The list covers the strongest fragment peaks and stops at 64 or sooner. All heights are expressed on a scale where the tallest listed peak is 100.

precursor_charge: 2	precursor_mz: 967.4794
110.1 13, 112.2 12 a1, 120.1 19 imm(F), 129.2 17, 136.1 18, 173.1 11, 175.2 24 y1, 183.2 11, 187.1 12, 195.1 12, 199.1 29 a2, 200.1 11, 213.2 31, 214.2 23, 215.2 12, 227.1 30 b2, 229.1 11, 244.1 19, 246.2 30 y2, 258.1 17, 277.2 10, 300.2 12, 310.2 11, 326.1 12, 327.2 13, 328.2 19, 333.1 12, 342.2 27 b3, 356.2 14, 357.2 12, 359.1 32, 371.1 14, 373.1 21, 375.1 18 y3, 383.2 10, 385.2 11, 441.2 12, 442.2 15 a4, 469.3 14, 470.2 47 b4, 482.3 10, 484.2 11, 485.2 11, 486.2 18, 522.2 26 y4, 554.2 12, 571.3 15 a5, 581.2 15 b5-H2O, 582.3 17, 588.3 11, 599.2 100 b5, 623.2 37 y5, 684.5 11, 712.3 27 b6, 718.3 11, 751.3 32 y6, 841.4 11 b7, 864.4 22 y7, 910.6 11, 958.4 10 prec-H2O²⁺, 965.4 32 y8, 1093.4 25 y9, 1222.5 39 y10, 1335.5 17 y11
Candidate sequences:
1. (+26.02)-LSDQEIEQTLQTFEAR	0.85
2. something unlisted	0.15
PTMs: an acetaldehyde adduct on the N-terminus; Precursor error: +0.7 ppm; Neutral mass: 1932.944 Da

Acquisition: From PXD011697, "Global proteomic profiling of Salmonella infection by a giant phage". Biological source: Salmonella phage SPN3US. The sample: material: cells; medium: M9CA medium with glucose. Digestion of the proteins employed trypsin. Analysis was carried out on Orbitrap Fusion Lumos. Fragment m/z values are accurate only to about 0.5.